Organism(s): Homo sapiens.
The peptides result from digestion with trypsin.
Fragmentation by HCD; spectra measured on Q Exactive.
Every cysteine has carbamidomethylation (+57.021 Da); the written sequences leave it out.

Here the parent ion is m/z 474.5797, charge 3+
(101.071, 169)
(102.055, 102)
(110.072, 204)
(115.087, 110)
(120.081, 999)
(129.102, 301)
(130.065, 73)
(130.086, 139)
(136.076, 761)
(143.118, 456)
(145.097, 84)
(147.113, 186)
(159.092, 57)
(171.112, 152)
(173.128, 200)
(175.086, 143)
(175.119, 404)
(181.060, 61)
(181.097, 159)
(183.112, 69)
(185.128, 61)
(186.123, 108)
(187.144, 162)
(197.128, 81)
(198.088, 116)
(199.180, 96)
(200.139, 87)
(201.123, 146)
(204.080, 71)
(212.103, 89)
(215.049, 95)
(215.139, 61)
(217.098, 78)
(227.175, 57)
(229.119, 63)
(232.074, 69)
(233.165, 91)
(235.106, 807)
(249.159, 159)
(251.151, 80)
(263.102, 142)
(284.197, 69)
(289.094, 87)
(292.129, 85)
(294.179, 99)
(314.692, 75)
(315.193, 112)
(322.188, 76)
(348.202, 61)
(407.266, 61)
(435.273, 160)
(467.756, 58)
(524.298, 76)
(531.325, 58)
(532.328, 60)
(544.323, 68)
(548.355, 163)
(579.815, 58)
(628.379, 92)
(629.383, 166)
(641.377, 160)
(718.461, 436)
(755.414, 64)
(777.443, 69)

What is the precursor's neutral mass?
The value is 1420.717 Da, the product of (m/z − 1.00728) and 3.

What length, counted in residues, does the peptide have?
A total of 11 residues.

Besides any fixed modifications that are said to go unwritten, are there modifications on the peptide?
Negative.

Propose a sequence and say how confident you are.
DFIYQNPHIFK
Match confidence: confident

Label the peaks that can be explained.
147.113 -> y1, 294.179 -> y2, 407.266 -> y3, 544.323 -> y4, 641.377 -> y5, 755.414 -> y6, 263.102 -> b2, 129.102 -> y1-H2O, 130.086 -> y1-NH3, 235.106 -> a2, 348.202 -> internal PHI, 101.071 -> imm Q, 110.072 -> imm H, 120.081 -> imm F, 136.076 -> imm Y

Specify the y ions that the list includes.
y1, y2, y3, y4, y5 and y6.

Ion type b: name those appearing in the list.
b2.

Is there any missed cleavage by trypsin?
None.

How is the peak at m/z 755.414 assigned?
The peak at m/z 755.414 comes from y6, that is, the last 6 residues (NPHIFK), charge 1+.